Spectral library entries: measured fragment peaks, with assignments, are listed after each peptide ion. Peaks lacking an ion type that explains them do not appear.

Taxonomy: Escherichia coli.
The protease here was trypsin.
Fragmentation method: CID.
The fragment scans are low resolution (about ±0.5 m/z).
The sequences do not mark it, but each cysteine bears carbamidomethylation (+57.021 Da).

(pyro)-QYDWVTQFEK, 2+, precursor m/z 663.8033
423.3 8 y3
548.1 9 a4
558.2 6 b4-H2O
576.1 20 b4
652.2 37 y5
653.3 9 y5 M+1
654.5 100 parent-H2O^2+
675.1 13 b5
751.3 20 y6
752.4 6 y6 M+1
776.2 7 b6
1180.3 8 b9
Conf.: very high, 98%

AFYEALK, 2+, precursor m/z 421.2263
120.1 4 Imm-F
147.1 4 y1
191.1 23 a2
219.1 24 b2
260.1 4 y2
382.1 4 b3
412.1 18 parent-H2O^2+
623.2 100 y5
624.2 22 y5 M+1
695.2 6 b6
Conf.: high, 90%